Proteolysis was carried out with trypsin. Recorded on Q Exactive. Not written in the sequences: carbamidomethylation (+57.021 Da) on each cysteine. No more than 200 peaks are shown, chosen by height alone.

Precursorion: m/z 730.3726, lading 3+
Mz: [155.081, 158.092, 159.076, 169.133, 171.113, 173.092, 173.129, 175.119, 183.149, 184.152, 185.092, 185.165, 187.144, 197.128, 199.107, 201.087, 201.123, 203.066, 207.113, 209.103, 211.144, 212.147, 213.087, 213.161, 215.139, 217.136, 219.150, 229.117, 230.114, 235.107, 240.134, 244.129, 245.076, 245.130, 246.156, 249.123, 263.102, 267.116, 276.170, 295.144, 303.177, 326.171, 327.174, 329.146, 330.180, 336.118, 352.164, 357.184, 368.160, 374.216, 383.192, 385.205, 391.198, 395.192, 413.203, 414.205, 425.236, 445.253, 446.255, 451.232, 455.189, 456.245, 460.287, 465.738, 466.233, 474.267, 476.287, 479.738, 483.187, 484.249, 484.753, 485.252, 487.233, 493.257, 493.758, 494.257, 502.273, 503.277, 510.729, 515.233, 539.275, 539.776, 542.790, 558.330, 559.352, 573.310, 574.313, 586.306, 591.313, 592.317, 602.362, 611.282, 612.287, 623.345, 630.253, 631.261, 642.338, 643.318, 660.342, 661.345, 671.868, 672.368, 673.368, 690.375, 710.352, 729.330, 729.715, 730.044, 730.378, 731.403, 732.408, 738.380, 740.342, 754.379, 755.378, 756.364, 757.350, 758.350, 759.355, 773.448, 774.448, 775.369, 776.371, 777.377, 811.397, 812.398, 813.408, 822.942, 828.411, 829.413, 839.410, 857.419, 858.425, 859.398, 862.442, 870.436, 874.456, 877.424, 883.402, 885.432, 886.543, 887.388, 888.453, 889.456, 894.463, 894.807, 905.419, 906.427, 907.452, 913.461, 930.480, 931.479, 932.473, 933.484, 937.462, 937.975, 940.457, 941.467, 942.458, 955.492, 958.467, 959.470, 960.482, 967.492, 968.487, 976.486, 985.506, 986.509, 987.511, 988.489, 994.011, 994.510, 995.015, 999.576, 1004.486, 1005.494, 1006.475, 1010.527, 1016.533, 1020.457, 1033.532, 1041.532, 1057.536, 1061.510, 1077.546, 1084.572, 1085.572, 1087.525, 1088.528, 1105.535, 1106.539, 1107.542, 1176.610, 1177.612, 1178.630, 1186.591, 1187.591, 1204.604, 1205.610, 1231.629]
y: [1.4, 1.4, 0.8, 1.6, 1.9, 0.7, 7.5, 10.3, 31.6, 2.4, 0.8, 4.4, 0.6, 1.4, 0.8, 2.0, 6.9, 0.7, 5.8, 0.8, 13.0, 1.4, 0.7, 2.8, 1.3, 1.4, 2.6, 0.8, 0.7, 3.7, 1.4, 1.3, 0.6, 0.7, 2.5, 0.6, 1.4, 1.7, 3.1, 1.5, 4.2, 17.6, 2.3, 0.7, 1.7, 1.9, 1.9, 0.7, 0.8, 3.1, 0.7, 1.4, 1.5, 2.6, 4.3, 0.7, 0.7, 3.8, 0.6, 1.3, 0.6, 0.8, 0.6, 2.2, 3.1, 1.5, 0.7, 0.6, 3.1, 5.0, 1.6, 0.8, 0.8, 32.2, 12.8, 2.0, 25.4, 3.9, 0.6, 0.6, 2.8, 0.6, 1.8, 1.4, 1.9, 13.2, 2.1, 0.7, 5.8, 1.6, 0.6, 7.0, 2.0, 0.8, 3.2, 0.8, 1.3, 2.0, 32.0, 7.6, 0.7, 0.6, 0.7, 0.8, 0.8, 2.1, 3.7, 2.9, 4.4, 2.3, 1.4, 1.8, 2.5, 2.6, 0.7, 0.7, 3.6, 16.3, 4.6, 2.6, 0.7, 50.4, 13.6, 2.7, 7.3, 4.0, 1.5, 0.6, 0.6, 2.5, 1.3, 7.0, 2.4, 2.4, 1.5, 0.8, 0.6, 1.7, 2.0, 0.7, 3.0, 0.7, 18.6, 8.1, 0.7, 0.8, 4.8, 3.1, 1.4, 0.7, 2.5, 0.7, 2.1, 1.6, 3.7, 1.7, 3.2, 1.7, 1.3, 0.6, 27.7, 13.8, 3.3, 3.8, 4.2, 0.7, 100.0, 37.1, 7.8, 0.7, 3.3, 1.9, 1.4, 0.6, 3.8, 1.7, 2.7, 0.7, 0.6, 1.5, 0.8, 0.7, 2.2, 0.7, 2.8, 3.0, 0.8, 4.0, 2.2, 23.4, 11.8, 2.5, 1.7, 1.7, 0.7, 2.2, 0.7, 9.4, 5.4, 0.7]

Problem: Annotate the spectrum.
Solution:
175.119	y1 +R
246.156	y2 +A
374.216	y3 +Q
445.253	y4 +A
502.273	y5 +G
573.310	y6 +A
660.342	y7 +S
775.369	y8 +D
888.453	y9 +L
985.506	y10 +P
493.257	y10^2+
1084.572	y11 +V
542.790	y11^2+
857.419	y16^2+
201.123	b2 +VT
476.287	b4 +FK
591.313	b5 +D
754.379	b6 +Y
811.397	b7 +G
958.467	b8 +F
479.738	b8^2+
1105.535	b9 +F
1204.604	b10 +V
158.092	y1-17
357.184	y3-17
642.338	y7-18
643.318	y7-17
870.436	y9-18
967.492	y10-18
968.487	y10-17
484.249	y10-18^2+
330.180	b3-18
940.457	b8-18
1087.525	b9-18
1186.591	b10-18
173.129	a2
1077.546	a9
1176.610	a10
159.076	SA internal
169.133	VP-28 internal
183.149	PL-28 internal
197.128	VP internal
203.066	DS internal
211.144	PL internal
229.117	LD internal
244.129	KD internal
249.123	TF internal
276.170	FK internal
295.144	FF internal
326.171	PLD internal
336.118	DYG internal
352.164	GFF internal
368.160	YGF internal
391.198	FKD internal
413.203	PLDS internal
425.236	VPLD internal
451.232	GFFV internal
483.187	DYGF internal
515.233	YGFF internal
184.152	PL-28 internal 13C
212.147	PL internal 13C
327.174	PLD internal 13C
414.205	PLDS internal 13C
446.255	y4 13C
484.753	y10-18^2+ 13C
485.252	y10-18^2+ 13C2
493.758	y10^2+ 13C
494.257	y10^2+ 13C2
503.277	y5 13C
574.313	y6 13C
592.317	b5 13C
661.345	y7 13C
755.378	b6 13C
776.371	y8 13C
777.377	y8 13C2
812.398	b7 13C
813.408	b7 13C2
889.456	y9 13C
941.467	b8-18 13C
959.470	b8 13C
960.482	b8 13C2
986.509	y10 13C
987.511	y10 13C2
1085.572	y11 13C
1088.528	b9-18 13C
1106.539	b9 13C
1107.542	b9 13C2
1177.612	a10 13C
1187.591	b10-18 13C
1205.610	b10 13C

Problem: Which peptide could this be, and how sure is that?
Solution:
1. VTFKDYGFFVPLDSAGAQAR 99%